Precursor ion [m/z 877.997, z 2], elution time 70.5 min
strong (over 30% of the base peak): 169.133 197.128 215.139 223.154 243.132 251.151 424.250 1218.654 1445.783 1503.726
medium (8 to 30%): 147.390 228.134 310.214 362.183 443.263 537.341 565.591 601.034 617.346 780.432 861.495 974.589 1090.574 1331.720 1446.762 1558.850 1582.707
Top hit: PVINIEDLTEKDKLK
Conf.: good, 90%
Alternative assignments: none
Calculated monoisotopic mass: 1753.9826 Da; Backbone bonds with an ion: 6 of 14; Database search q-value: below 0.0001; Species: Homo sapiens
Peaks accounted for:
197.128,b(2)
169.133,a(2)
1218.654,y(10)
1445.783,y(12)
243.132,int(IE)
215.139,int(LT)
424.250,b(4)
1558.850,y(13)
1331.720,y(11)
310.214,b(3)
861.495,y(7)
537.341,b(5)
974.589,y(8)
228.134,int(IN)

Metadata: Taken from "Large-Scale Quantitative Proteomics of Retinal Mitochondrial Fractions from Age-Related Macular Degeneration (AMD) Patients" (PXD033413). In terms of species, the sample is from Homo sapiens. Conditions of this sample: material: retinal pigment epithelium, organelle-enriched fraction; clinical group: early AMD (Minnesota Grading System stage 2). Digest: trypsin. Instrument: Orbitrap Fusion Lumos.